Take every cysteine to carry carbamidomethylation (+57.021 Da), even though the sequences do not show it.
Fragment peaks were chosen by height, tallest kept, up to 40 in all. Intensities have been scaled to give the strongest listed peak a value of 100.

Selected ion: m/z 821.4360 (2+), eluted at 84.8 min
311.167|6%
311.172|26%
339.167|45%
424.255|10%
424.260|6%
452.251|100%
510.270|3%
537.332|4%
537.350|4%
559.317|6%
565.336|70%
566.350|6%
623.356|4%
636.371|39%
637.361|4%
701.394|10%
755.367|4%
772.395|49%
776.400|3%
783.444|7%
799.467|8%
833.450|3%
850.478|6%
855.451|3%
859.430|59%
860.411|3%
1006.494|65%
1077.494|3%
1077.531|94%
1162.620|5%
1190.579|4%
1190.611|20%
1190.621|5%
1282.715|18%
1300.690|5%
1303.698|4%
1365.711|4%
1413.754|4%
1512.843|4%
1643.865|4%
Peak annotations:
311.172	a4
339.167	b4
424.255	a5
452.251	b5
565.336	b6
636.371	b7
755.367	y7-NH3
772.395	y7
783.444	b8
859.430	y8
1006.494	y9
1077.531	y10
1190.621	y11
1303.698	y12
Shortlist: {"[Gln->pyro-Glu]-QAGVLIAFSPEQTAAR": 0.90}
Mods: cyclisation to pyroglutamate on the N-terminus
Formula: C73H116N20O23
Calculated monoisotopic mass: 1640.8522 Da
Precursor error: +3.2 ppm
Backbone bonds with an ion: 6 of 15
Observed mass: 1640.857 Da

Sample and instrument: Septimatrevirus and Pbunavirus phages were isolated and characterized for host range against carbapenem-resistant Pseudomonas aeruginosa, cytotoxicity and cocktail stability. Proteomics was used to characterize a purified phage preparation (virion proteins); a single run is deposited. The digesting enzyme was trypsin. Recorded on timsTOF HT.